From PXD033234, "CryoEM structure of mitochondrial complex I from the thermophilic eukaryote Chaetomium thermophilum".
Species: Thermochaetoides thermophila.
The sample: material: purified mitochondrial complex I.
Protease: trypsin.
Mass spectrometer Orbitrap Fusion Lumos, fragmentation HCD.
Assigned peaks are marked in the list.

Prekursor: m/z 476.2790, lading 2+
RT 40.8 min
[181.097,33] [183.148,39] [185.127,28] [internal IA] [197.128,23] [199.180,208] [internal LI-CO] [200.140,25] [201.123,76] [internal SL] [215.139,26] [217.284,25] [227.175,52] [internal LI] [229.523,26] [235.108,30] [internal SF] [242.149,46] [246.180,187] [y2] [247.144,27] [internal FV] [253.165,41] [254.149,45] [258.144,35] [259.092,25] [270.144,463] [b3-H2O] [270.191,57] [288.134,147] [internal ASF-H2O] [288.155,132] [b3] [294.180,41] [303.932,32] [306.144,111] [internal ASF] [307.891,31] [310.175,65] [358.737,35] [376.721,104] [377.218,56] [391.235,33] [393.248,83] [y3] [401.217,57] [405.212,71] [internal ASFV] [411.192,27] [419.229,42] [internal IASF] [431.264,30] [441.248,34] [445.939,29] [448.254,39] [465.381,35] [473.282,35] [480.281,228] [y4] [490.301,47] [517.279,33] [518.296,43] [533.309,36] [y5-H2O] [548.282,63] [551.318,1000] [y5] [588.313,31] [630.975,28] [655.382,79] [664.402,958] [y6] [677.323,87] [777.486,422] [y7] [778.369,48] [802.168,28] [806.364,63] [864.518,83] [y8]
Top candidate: SSLIASFVK
Est. probability: 99%
Chemical formula: C44H74N10O13
Precursor mass error: -0.2 ppm
Bond coverage: 7 of 8
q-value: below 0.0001
Protein: Mitochondrial Rho GTPase (CTHT_0043990, G0S8Z5)
Protein positions: 19-27